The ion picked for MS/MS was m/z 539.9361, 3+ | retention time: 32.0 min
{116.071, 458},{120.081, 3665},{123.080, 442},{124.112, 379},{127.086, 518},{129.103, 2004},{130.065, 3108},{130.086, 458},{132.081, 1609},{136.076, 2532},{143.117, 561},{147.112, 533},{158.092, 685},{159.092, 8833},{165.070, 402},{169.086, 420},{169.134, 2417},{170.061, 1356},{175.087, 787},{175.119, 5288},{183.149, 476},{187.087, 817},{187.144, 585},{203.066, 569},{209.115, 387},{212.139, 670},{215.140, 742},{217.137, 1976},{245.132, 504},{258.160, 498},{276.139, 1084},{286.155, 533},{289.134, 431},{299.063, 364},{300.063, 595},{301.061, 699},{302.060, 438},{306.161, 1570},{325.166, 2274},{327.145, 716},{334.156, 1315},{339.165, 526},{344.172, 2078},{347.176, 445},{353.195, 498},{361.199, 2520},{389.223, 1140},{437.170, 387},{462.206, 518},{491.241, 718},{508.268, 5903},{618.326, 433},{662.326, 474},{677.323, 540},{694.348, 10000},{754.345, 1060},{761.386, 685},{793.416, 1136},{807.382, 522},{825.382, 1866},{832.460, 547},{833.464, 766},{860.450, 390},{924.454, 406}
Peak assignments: y1 (175.119), y2 (361.199), y3 (508.268), y4 (694.348), y5 (793.416), b2 (276.139), b3 (389.223), b6 (754.345), b7 (825.382), b8 (924.454), y1-NH3 (158.092), y2-NH3 (344.172), y3-NH3 (491.241), y4-NH3 (677.323), y4-NH3^2 (339.165), b2-CH4SO (212.139), b7-CH4SO (761.386), b8-CH4SO (860.450), internal-SD (203.066), internal-VW-CO (258.160), internal-VW (286.155), internal-WF-CO (306.161), internal-WF (334.156), internal-YSDA (437.170), F immonium (120.081), Y immonium (136.076), W immonium (159.092)
Peptide: M[Oxidation]KLYSDAVWFWR, 98%
Molecular formula: C78H108N18O18S; Calculated monoisotopic mass: 1616.7810 Da; Precursor error: +3.4 ppm; Share of listed intensity explained: 65%; Bond coverage: 8 of 11; Observed mass: 1616.786 Da; Residues whose order the peaks leave open: M1-K2, Y4-D6

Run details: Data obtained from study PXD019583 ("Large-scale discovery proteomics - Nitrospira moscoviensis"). Sample source (organism): Nitrospira moscoviensis. Experimental condition: strain: M-1; genome: NZ_CP011801.1; material: cells; medium: NOB mineral salts medium with nitrite; setting: membrane bioreactor, steady state; extract: membrane protein fraction (DDM solubilised). Protein digestion was performed with trypsin. Instrument = Q Exactive.